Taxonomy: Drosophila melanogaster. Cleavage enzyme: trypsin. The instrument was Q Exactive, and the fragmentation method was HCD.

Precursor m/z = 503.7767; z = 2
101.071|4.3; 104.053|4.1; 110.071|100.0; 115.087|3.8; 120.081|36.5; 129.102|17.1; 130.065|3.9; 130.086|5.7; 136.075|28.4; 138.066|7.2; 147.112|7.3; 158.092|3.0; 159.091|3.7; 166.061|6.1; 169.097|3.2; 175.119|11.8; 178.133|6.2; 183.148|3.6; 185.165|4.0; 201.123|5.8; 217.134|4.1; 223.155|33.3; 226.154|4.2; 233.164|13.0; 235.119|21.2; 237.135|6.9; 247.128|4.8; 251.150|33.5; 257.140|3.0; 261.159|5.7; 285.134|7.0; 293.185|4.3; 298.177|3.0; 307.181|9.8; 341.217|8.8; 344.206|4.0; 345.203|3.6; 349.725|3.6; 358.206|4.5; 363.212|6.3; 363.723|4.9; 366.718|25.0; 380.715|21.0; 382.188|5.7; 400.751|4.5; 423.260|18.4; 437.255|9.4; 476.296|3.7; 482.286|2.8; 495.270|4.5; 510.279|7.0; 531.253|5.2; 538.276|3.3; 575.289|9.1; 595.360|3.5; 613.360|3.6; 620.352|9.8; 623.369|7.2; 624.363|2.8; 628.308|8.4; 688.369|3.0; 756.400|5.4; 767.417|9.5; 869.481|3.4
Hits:
- HLKPHFLD, 99%
Mods: none | Elemental formula: C48H71N13O11 | Monoisotopic mass: 1005.5396 Da | Precursor mass error: -0.7 ppm | Share of listed intensity explained: 57% | Backbone bonds with an ion: 7 of 7 | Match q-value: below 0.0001 | Protein: LD45195p (Non2, Q9VZY0) | Organism: Drosophila melanogaster | Precursor neutral mass: 1005.539 Da | Order taken from the database: none
Labelled peaks: imm. H = 110.07 | imm. F = 120.08 | a2 = 223.16 | int. KP = 226.15 | int. FL-CO = 233.16 | int. PH = 235.12 | y2 = 247.13 | b2 = 251.15 | int. HF-CO = 257.14 | int. FL = 261.16 | int. HF = 285.13 | b5-H2O^2+ = 298.18 | b5^2+ = 307.18 | int. KPH = 363.21 | b6^2+ = 380.72 | int. PHF = 382.19 | b7^2+ = 437.26 | b4 = 476.30 | p-NH3^2+ = 495.27 | int. KPHF = 510.28 | y4 = 531.25 | b5 = 613.36 | y5 = 628.31 | y6 = 756.40 | y7 = 869.48